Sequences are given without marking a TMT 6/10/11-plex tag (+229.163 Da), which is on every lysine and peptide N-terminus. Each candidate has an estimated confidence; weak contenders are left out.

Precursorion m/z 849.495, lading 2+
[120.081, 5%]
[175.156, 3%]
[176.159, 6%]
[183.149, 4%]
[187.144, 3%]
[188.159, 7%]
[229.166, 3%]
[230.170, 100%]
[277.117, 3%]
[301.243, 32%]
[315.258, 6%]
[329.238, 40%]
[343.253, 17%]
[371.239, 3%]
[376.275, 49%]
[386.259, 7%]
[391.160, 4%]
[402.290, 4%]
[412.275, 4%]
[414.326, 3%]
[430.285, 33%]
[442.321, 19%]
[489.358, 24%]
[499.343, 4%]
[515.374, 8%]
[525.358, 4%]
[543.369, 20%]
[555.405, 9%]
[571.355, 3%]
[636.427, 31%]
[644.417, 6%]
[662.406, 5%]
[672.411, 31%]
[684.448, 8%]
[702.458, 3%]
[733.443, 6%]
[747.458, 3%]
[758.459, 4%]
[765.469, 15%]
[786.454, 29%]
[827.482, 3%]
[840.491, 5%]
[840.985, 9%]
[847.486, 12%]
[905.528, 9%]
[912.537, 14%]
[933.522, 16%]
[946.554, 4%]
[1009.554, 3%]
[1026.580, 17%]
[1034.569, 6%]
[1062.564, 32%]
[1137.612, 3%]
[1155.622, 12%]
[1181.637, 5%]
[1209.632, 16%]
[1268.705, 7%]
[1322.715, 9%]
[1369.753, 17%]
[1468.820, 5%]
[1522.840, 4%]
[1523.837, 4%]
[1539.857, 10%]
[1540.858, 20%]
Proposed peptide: VTLENFEFLK, 99%
Elemental formula: C75[13C]8H130N14[15N]2O21; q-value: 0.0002; Stretches of unproven order: none
Ion assignments:
[120.081, 5%] [Imm-F]
[175.156, 3%] [unassigned]
[176.159, 6%] [unassigned]
[183.149, 4%] [unassigned]
[187.144, 3%] [unassigned]
[188.159, 7%] [unassigned]
[229.166, 3%] [unassigned]
[230.170, 100%] [intact tag]
[277.117, 3%] [int(FE)]
[301.243, 32%] [a1]
[315.258, 6%] [unassigned]
[329.238, 40%] [b1]
[343.253, 17%] [unassigned]
[371.239, 3%] [unassigned]
[376.275, 49%] [y1]
[386.259, 7%] [unassigned]
[391.160, 4%] [int(ENF)]
[402.290, 4%] [a2]
[412.275, 4%] [b2-H2O]
[414.326, 3%] [unassigned]
[430.285, 33%] [b2]
[442.321, 19%] [unassigned]
[489.358, 24%] [y2]
[499.343, 4%] [unassigned]
[515.374, 8%] [a3]
[525.358, 4%] [b3-H2O]
[543.369, 20%] [b3]
[555.405, 9%] [unassigned]
[571.355, 3%] [unassigned]
[636.427, 31%] [y3]
[644.417, 6%] [a4]
[662.406, 5%] [unassigned]
[672.411, 31%] [b4]
[684.448, 8%] [unassigned]
[702.458, 3%] [unassigned]
[733.443, 6%] [unassigned]
[747.458, 3%] [y4-H2O]
[758.459, 4%] [a5]
[765.469, 15%] [y4]
[786.454, 29%] [b5]
[827.482, 3%] [unassigned]
[840.491, 5%] [parent-H2O^2]
[840.985, 9%] [parent-NH3^2]
[847.486, 12%] [unassigned]
[905.528, 9%] [a6]
[912.537, 14%] [y5]
[933.522, 16%] [b6]
[946.554, 4%] [unassigned]
[1009.554, 3%] [y6-NH3]
[1026.580, 17%] [y6]
[1034.569, 6%] [a7]
[1062.564, 32%] [b7]
[1137.612, 3%] [y7-H2O]
[1155.622, 12%] [y7]
[1181.637, 5%] [a8]
[1209.632, 16%] [b8]
[1268.705, 7%] [y8]
[1322.715, 9%] [b9]
[1369.753, 17%] [y9]
[1468.820, 5%] [unassigned]
[1522.840, 4%] [unassigned]
[1523.837, 4%] [unassigned]
[1539.857, 10%] [unassigned]
[1540.858, 20%] [unassigned]

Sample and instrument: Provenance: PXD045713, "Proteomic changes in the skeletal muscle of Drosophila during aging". The sample analysed here came from Drosophila melanogaster. Sample details: run type: fraction series; strain: w1118; material: thorax (skeletal muscle), male; mixed conditions: age 1 week and 8 weeks; fraction: 2. Enzyme used for proteolysis: trypsin. The instrument in this experiment was Orbitrap Fusion; ions were fragmented by HCD.